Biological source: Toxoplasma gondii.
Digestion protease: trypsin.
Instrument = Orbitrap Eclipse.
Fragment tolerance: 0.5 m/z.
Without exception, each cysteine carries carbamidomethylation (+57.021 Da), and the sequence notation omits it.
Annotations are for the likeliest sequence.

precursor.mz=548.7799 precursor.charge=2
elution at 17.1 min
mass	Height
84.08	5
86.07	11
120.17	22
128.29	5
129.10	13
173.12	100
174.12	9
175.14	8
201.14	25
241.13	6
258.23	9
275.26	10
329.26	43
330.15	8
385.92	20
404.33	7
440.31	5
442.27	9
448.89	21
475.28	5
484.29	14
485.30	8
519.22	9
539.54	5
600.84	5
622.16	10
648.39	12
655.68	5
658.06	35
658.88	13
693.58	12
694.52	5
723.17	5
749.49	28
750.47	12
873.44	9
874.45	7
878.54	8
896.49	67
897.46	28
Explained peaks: y2 +KK 275.26, y3 +E 404.33, y4 +D 519.22, y5 +E 648.39, y6 +T 749.49, y7 +F 896.49, y7++ 448.89, b2 +SI 201.14, b6 693.58, y1-H2O 129.10, y2-NH3 258.23, y7-H2O 878.54, a2 173.12, immonium L/I 86.07, immonium F 120.17, b6 iso1 694.52, y6 iso1 750.47, y7 iso1 897.46
What it could be:
  SIFTEDEKK, probability 99%
PTMs: none
Elemental formula: C48H77N11O18
Monoisotopic mass: 1095.5448 Da
Precursor mass error: +0.4 ppm
Share of listed intensity explained: 63%
Bonds covered: 6 of 8
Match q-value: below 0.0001
Species: Toxoplasma gondii
Order not fixed by the main ion series: S1-I2